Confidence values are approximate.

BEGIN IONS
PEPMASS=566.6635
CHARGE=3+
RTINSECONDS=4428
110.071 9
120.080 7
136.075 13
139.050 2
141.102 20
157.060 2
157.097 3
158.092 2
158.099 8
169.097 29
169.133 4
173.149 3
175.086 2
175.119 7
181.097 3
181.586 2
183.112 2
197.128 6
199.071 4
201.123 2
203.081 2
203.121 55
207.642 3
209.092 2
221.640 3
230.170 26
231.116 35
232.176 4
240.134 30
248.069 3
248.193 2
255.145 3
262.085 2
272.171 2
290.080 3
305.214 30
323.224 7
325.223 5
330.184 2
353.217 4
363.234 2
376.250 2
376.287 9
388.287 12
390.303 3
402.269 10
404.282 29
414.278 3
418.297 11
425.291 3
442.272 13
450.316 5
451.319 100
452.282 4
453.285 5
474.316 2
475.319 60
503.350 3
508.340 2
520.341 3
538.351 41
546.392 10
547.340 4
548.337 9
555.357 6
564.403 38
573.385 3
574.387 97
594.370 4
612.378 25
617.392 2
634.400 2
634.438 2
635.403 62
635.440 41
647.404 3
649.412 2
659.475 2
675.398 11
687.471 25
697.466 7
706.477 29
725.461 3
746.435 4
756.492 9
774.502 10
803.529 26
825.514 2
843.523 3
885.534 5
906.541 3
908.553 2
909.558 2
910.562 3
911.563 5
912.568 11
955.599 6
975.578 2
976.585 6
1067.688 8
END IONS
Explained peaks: y1 at 451.319; b3 at 574.387; y3 at 635.403; b2 at 475.319; y2 at 538.351; whole tag at 305.214; b1 at 404.282; b4 at 687.471; b5 at 774.502; a3 at 546.392; b5-18 at 756.492; a1 at 376.287; y4-18 at 746.435; y2-18 at 520.341; a4 at 659.475; y3-18 at 617.392
Proposed peptide: [+304.2071]-VAVLSC[+57.0215]EPSK[+304.2071], probability 0.99
PTMs: a TMTpro tag on the N-terminus, carbamidomethylation on C6 and a TMTpro tag on K10
Molecular formula: C62[13C]14H130N14[15N]4O22S
Precursor error: +0.5 ppm
Explained intensity: 42%
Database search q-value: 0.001
Protein match: Protein RRP5 homolog (Pdcd11, Q6NS46)
Location: 594-603
Protein's organism: Mus musculus
Order not shown by the fragments: C6-E7

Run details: Sampled organism(s): Mus musculus. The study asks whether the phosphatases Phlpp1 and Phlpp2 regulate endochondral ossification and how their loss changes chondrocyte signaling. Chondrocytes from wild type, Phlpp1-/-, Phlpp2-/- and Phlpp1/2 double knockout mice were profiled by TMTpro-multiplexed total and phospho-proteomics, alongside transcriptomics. Sample conditions: material: chondrocytes; extract: total protein (unenriched); fraction: 11. The proteins were cleaved with trypsin. Measured on Orbitrap Fusion Lumos.